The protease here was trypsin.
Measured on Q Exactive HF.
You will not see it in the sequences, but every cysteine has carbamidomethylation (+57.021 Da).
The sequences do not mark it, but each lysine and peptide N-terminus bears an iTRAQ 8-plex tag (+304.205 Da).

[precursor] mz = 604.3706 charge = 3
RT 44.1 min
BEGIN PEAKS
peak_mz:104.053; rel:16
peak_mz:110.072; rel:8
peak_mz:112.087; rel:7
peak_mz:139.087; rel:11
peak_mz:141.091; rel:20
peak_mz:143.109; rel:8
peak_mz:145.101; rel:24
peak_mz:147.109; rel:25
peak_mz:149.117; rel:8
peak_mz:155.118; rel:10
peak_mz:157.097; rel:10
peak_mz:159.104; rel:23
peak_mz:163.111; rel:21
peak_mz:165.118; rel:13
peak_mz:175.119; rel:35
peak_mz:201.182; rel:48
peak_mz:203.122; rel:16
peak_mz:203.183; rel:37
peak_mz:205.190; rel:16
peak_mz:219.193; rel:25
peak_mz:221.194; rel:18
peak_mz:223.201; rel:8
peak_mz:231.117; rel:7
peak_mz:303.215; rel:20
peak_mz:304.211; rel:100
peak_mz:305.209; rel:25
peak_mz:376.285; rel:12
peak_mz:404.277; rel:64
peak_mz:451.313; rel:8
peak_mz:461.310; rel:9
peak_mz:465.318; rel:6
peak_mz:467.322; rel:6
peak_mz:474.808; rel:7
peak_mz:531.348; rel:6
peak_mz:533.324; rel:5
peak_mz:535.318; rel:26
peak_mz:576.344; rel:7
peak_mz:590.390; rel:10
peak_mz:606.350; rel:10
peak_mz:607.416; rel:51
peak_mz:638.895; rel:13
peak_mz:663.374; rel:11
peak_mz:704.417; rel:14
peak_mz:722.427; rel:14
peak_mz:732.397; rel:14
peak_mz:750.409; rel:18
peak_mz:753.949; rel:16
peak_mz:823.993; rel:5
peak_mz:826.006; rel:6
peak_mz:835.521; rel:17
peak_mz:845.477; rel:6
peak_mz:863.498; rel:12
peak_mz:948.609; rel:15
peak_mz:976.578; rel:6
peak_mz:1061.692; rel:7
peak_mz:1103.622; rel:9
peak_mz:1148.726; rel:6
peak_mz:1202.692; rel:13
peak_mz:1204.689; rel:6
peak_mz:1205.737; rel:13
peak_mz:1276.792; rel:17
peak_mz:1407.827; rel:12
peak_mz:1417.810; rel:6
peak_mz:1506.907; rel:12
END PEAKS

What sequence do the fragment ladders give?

With a charge of 3+, the precursor at m/z 604.3706 amounts to 1810.090 Da as a neutral molecule.

Series: y; read from: C-terminus; start: water plus a proton (19.018):
y1 175.119: +156.101 = R
y2 607.416: +432.297 = K(+304.21)
y4 835.521: +228.105 = a gap that could be D + L/I, or E + V, or M + P, or N + N
y5 948.609: +113.088 = L/I
y6 1061.692: +113.083 = L/I
y7 1148.726: +87.034 = S
y8 1205.737: +57.011 = G
y9 1276.792: +71.055 = A
y10 1407.827: +131.035 = M
MH+ minus the last y ion: 403.27 = V with the terminal +304.21

Beginning at a proton (1.007), read the b ions from the N-terminus:
b1 404.277: +403.270 = V with the terminal +304.21
b2 535.318: +131.041 = M
b3 606.350: +71.032 = A
b4 663.374: +57.024 = G
b5 750.409: +87.035 = S
b6 863.498: +113.089 = L/I
b7 976.578: +113.080 = L/I
b9 1204.689: +228.111 = a gap that could be D + L/I, or E + V, or M + P
Last b -> MH+ - H2O (whole peptide): 588.40 = a gap that could be K(+304.21) + R

Putting the steps together: VMAGSLL[228.111]KR. This is not a full sequence. Each L may be isoleucine.

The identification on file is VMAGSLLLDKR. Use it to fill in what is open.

228.111 = LD (calculated 228.111)
The whole peptide comes to 1810.096 Da, against 1810.090 measured.

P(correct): 0.99
Assigned peaks:
- 304.211: y2++
- 404.277: b1
- 607.416: y2
- 175.119: y1
- 535.318: b2
- 305.209: intact tag
- 750.409: b5
- 835.521: y4
- 1276.792: y9
- 104.053: Imm-M
- 948.609: y5
- 732.397: b5-H2O
- 704.417: y10++
- 638.895: y9++
- 1205.737: y8
- 1407.827: y10
- 863.498: b6
- 376.285: a1
- 663.374: b4
- 606.350: b3
- 590.390: y2-NH3
- 474.808: y5++
- 112.087: Imm-R-NH3
- 1061.692: y6
- 845.477: b6-H2O
- 531.348: y6++
- 1204.689: b9
- 976.578: b7
- 1148.726: y7